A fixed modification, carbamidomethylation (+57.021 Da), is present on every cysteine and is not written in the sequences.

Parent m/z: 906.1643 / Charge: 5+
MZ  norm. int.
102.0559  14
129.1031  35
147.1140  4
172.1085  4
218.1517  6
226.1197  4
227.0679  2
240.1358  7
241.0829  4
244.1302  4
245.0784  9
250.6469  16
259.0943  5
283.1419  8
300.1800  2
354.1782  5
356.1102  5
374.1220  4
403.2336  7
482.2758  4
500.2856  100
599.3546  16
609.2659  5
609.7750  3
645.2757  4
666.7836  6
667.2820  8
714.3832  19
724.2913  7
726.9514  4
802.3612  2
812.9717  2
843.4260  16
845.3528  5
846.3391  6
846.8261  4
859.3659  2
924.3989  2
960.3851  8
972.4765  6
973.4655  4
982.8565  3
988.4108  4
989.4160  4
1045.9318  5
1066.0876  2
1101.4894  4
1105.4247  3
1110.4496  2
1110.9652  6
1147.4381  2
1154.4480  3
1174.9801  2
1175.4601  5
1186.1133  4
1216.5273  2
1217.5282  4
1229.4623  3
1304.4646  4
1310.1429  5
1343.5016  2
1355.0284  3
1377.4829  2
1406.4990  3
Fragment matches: y1 = 147.11; y2 = 218.15; y4 = 403.23; y5 = 500.29; y5++ = 250.65; y6 = 599.35; y6++ = 300.18; y7 = 714.38; y8 = 843.43; y9 = 972.48; y11 = 1216.53; y15++ = 859.37; y17++ = 988.41; y18++ = 1045.93; y19++ = 1110.45; y20++ = 1174.98; b5 = 645.28; b7 = 845.35; b8 = 960.39; b10 = 1217.53; b10++ = 609.27; b11++ = 666.78; b12++ = 724.29; b14++ = 846.34; b18+++ = 726.95; b19++ = 1154.45; b20+++ = 812.97; b32+++ = 1310.14; y1-H2O = 129.10; b2-H2O = 240.14; internal ED-H2O = 227.07; internal EE-H2O = 241.08; internal DK = 244.13; internal ED = 245.08; internal EE = 259.09; internal PGQ = 283.14; internal PGQA = 354.18; internal EDE-H2O = 356.11; internal EDE = 374.12; imm(E) = 102.06; b11++ isotope = 667.28
Best candidate: KEEEEAEDKEDDEDKDEDEEDEEDKEEDEEEDVPGQAK
Confidence: confident, 99%
Elemental formula: C178H268N44O94
Precursor mass error: +6.8 ppm
Share of listed intensity explained: 83%
Bonds covered: 21 of 37
From protein: Calreticulin (CALR, P27797)
Taxon: Homo sapiens

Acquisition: Derived from Homo sapiens. Sample conditions: strain: HMEC; material: cell line. The proteins underwent trypsin digestion. Tandem mass spectra were obtained by HCD.